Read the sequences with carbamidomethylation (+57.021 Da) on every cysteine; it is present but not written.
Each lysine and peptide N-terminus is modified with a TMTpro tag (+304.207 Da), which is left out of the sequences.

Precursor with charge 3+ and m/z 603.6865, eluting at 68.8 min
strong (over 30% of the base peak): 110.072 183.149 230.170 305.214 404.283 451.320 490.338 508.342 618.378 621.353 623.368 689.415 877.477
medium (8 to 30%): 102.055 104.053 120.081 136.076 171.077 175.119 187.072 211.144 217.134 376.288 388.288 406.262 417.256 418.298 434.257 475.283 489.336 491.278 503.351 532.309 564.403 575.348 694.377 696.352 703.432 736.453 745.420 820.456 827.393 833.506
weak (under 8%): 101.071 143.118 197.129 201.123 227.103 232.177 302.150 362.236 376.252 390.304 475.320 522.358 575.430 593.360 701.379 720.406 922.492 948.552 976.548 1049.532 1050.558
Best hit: VVDAMGVPIDGK
Confidence: very strong
Calculated monoisotopic mass: 1808.0363 Da; Error: +0.8 ppm; Matched intensity: 56%; Bond coverage: 11 of 11; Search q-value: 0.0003; Neutral mass: 1808.038 Da
Peak annotations: 451.32 is y1, 508.34 is y2, 623.37 is y3, 736.45 is y4, 833.51 is y5, 417.26 is y5 2+, 404.28 is b1, 503.35 is b2, 618.38 is b3, 689.42 is b4, 820.46 is b5, 877.48 is b6, 976.55 is b7, 694.38 is y11-H2O 2+, 376.29 is a1, 948.55 is a7, 183.15 is PI-CO internal, 187.07 is DA internal, 197.13 is VP internal, 211.14 is PI internal, 104.05 is imm. M, 305.21 is whole tag

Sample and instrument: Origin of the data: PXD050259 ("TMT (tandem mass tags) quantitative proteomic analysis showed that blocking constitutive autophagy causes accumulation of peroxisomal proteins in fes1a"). The sample comes from Arabidopsis thaliana. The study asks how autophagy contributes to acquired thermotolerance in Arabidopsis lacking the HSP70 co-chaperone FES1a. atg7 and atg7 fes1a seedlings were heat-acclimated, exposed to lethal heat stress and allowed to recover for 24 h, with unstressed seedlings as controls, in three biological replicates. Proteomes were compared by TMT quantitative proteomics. Sample conditions: material: seedlings; medium: MS solid medium. The proteins had been digested by trypsin. Tandem mass spectra were obtained on Q Exactive HF by means of HCD fragmentation.